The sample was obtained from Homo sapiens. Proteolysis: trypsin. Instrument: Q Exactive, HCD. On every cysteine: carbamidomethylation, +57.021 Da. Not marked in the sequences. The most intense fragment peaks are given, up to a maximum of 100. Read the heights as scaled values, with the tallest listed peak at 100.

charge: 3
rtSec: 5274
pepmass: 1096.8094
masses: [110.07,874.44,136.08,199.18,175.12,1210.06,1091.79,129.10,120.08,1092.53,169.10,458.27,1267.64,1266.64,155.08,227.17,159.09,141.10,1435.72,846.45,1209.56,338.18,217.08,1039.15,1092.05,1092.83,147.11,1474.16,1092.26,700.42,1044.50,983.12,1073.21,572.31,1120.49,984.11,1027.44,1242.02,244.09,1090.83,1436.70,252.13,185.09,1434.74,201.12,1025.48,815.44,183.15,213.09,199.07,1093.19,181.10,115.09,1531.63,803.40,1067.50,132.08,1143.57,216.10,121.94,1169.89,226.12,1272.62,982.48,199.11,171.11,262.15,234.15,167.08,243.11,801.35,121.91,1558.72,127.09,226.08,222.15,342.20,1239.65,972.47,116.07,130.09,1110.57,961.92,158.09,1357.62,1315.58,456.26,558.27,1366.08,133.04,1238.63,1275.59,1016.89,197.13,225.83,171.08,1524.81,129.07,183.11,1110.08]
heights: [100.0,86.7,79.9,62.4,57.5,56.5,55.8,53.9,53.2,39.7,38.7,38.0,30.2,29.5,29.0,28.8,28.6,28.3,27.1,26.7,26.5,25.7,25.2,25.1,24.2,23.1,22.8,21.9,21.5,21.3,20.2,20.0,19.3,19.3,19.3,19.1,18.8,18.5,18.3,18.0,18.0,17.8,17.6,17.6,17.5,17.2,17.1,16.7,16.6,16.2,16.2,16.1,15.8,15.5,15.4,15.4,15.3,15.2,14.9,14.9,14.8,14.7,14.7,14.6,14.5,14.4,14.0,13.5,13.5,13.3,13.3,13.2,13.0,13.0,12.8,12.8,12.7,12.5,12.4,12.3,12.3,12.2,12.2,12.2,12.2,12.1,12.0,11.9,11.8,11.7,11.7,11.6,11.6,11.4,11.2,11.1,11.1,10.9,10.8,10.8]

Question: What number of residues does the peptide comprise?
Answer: Residues: 27.

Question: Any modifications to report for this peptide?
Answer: No, none to report.

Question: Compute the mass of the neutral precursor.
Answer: 3287.406 Da, obtained as 3 × (m/z − 1.00728).

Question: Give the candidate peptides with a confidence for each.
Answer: ILDTDTFNEWMNEEDYEVNDDKNPVSR [0.99]

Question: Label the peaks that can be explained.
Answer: F immonium at 120.08, Y immonium at 136.08, y1-NH3 at 158.09, W immonium at 159.09, y1 at 175.12, a2 at 199.18, b2 at 227.17, y2 at 262.15, b3 at 342.20, y4 at 458.27, b5 at 558.27, y5 at 572.31, y6 at 700.42, y7 at 815.44, y16 2+ at 961.92, y17 2+ at 1027.44, y9 at 1044.50, precursor-H2O 3+ at 1090.83, y18 2+ at 1120.49, y10 at 1143.57, y20 2+ at 1242.02, y11 at 1272.62, y21 2+ at 1315.58, y22 2+ at 1366.08, y25 2+ at 1531.63

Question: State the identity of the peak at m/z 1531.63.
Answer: Ion: y25 2+. m/z: 1531.63. Corresponds to the last 25 residues (DTDTFNEWMNEEDYEVNDDKNPVSR), charge 2+.

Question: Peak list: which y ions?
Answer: y1, y2, y4, y5, y6, y7, y9, y10, y11, y16, y17, y18, y20, y21, y22 and y25.

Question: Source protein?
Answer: SWI/SNF complex subunit SMARCC2 (SMARCC2, Q8TAQ2), residues 242 to 268.

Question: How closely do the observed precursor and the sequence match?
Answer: Calc. m/z 1096.8140, error -4.2 ppm.